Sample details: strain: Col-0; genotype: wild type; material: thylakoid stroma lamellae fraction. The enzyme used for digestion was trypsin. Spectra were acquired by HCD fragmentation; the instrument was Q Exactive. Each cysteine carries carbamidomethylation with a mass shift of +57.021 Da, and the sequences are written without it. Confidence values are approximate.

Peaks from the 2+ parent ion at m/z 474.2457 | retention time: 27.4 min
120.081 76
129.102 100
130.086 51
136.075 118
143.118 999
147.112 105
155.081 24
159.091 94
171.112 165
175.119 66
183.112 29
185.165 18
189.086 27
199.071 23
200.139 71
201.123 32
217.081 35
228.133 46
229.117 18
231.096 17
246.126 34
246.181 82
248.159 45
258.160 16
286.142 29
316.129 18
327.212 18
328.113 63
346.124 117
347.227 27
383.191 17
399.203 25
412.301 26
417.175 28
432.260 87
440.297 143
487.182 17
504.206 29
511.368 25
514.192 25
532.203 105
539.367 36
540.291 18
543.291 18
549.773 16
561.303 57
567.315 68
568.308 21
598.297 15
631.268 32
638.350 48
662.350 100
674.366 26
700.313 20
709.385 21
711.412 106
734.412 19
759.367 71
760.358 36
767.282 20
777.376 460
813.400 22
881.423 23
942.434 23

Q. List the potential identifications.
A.
1) GIDTEWVK (confident, 99%)

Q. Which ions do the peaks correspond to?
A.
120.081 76 unknown
129.102 100 y1-H2O
130.086 51 y1-NH3
136.075 118 unknown
143.118 999 a2
147.112 105 y1
155.081 24 unknown
159.091 94 immonium W
171.112 165 b2
175.119 66 unknown
183.112 29 unknown
185.165 18 unknown
189.086 27 internal DT-CO
199.071 23 internal DT-H2O
200.139 71 unknown
201.123 32 internal ID-CO
217.081 35 internal DT
228.133 46 unknown
229.117 18 internal ID
231.096 17 internal TE
246.126 34 unknown
246.181 82 y2
248.159 45 unknown
258.160 16 unknown
286.142 29 b3
316.129 18 internal EW
327.212 18 unknown
328.113 63 internal DTE-H2O
346.124 117 internal DTE
347.227 27 unknown
383.191 17 unknown
399.203 25 unknown
412.301 26 unknown
417.175 28 internal TEW
432.260 87 y3
440.297 143 unknown
487.182 17 unknown
504.206 29 unknown
511.368 25 unknown
514.192 25 unknown
532.203 105 internal DTEW
539.367 36 unknown
540.291 18 unknown
543.291 18 y4-H2O
549.773 16 unknown
561.303 57 y4
567.315 68 unknown
568.308 21 unknown
598.297 15 unknown
631.268 32 unknown
638.350 48 unknown
662.350 100 y5
674.366 26 unknown
700.313 20 unknown
709.385 21 unknown
711.412 106 unknown
734.412 19 unknown
759.367 71 y6-H2O
760.358 36 unknown
767.282 20 unknown
777.376 460 y6
813.400 22 unknown
881.423 23 unknown
942.434 23 unknown

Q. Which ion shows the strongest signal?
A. That's a2 at m/z 143.118, in other words the first 2 residues (GI), charge 1+, minus CO.

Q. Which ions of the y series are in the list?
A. y1, y2, y3, y4, y5 and y6.

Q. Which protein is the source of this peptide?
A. Thylakoid lumenal 16.5 kDa protein, chloroplastic (At4g02530, O22773), residues 141 to 148 (other genes whose proteins hold it: 1).

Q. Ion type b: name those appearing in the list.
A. b2 and b3.